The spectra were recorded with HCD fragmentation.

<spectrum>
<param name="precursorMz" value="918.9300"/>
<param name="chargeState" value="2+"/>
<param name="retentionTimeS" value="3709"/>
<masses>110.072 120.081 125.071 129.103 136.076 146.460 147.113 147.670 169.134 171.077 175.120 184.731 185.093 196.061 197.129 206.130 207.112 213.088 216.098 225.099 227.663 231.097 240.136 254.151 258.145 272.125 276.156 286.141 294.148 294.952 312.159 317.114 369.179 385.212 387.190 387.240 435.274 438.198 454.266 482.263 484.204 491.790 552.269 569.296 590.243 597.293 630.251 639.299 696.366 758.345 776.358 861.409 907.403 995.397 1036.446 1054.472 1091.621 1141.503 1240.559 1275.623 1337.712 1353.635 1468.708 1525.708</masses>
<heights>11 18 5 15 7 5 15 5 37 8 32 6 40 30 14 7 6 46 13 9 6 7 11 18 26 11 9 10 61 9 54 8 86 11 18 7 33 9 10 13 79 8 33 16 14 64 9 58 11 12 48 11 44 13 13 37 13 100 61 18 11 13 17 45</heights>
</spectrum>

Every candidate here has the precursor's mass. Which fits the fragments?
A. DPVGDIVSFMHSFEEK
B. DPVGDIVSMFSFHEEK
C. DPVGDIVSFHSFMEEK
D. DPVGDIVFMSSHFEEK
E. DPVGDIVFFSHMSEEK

A

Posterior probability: 99%
Annotation:
| m/z | ion |
|---|---|
| 110.072 | imm H |
| 120.081 | imm F |
| 129.103 | y_1-H2O |
| 147.113 | y_1 |
| 169.134 | int(PV-CO) |
| 185.093 | a_2 |
| 197.129 | int(PV) |
| 213.088 | b_2 |
| 225.099 | int(HS) |
| 254.151 | int(PVG) |
| 258.145 | y_2-H2O |
| 272.125 | int(VGD) |
| 276.156 | y_2 |
| 286.141 | int(GDI) |
| 294.148 | b_3-H2O |
| 312.159 | b_3 |
| 369.179 | b_4 |
| 385.212 | int(VGDI) |
| 387.190 | y_3-H2O |
| 482.263 | int(PVGDI) |
| 484.204 | b_5 |
| 552.269 | y_4 |
| 569.296 | a_6 |
| 597.293 | b_6 |
| 639.299 | y_5 |
| 696.366 | b_7 |
| 758.345 | y_6-H2O |
| 776.358 | y_6 |
| 861.409 | y_15++ |
| 907.403 | y_7 |
| 1036.446 | y_8-H2O |
| 1054.472 | y_8 |
| 1141.503 | y_9 |
| 1240.559 | y_10 |
| 1353.635 | y_11 |
| 1525.708 | y_13 |